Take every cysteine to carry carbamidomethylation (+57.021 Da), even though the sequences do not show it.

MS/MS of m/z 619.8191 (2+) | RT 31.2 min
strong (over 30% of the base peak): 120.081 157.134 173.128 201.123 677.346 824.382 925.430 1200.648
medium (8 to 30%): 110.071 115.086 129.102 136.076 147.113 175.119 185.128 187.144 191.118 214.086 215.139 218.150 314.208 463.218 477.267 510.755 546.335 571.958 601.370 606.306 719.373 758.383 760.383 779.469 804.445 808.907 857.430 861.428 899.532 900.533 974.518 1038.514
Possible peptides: {"SLLTM[Oxidation]AEGTTAK": "99%"}
Elemental formula: C51H91N13O20S | Intensity explained: 58% | Bond coverage: 8 of 11 | Organism: Streptomyces albidoflavus | Order not fixed by the main ion series: S1-L2, G8-T10
Marked peaks:
* 129.102 = y1-H2O
* 147.113 = y1
* 173.128 = a2
* 187.144 = int(LT-CO)
* 201.123 = b2
* 215.139 = int(LT)
* 218.150 = y2
* 314.208 = b3
* 463.218 = y9++
* 477.267 = y5
* 510.755 = y10-H2O++
* 606.306 = y6
* 677.346 = y7
* 760.383 = y8-CH4SO
* 824.382 = y8
* 861.428 = y9-CH4SO
* 925.430 = y9
* 974.518 = y10-CH4SO
* 1038.514 = y10

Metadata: The digest was prepared with trypsin. The fragmentation method was HCD, and the measurements were made on Orbitrap Exploris 480.